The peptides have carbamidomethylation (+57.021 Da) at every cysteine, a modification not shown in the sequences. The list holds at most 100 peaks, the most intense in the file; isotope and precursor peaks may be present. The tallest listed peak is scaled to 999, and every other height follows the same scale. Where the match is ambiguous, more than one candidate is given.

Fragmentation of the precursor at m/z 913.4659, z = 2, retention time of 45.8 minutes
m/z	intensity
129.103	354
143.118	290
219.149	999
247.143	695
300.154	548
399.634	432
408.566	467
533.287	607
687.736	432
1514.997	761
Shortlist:
1) FVGEIEGVSFIDASVEK - 60%
Fragment assignments: 129.103 -> y1-H2O+; 219.149 -> a2+; 247.143 -> b2+; 300.154 -> internal GEI; 533.287 -> y5+

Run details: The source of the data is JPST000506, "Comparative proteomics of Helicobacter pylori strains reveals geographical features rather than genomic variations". Recorded for this sample: organism: Helicobacter pylori. Enzyme: trypsin.